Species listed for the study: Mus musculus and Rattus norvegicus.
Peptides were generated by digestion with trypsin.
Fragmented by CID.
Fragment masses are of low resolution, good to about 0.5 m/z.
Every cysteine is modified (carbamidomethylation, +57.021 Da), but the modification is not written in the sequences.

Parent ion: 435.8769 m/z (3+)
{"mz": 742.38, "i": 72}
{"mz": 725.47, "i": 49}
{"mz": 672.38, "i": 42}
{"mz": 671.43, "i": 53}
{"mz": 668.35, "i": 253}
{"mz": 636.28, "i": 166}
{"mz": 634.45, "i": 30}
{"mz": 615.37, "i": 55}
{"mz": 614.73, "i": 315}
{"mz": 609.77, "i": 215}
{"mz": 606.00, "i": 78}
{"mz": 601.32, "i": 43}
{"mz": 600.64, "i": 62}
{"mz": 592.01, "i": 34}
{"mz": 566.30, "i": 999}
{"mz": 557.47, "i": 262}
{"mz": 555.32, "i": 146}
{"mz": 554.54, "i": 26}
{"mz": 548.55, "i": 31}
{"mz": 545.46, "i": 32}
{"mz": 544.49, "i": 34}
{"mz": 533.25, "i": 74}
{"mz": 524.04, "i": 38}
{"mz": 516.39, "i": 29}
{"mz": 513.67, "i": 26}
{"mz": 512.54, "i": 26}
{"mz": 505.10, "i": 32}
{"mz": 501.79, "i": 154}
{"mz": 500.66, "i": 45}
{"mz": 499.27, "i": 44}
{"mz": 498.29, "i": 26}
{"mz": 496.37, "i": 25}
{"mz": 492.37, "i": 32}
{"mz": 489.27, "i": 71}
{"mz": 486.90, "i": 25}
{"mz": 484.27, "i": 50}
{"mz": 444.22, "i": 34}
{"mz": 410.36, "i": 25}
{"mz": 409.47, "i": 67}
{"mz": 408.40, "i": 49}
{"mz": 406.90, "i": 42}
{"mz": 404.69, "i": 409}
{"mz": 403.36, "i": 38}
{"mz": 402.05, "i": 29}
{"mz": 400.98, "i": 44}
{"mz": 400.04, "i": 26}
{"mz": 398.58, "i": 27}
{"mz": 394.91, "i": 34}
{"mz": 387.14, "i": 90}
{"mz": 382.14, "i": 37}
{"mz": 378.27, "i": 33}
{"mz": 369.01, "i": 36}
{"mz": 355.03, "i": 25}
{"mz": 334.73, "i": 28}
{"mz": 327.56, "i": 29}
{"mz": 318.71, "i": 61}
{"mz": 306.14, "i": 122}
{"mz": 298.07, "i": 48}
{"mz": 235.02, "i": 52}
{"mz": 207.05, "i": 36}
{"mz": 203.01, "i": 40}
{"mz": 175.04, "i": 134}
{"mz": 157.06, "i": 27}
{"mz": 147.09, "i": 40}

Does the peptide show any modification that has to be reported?
Modifications to report: none.

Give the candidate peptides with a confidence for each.
SSERPDTNLMR
Chance of being right: 99%

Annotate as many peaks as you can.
{"306.14": "y2 +MR", "533.25": "y4 +NL", "501.79": "y8(2+)", "609.77": "y10(2+) +SE", "387.14": "b7(2+)", "444.22": "b8(2+) +N", "147.09": "a2", "175.04": "b2 or y1", "557.47": "b10-18(2+) or y9-18(2+)", "566.30": "y9(2+) or b10(2+)"}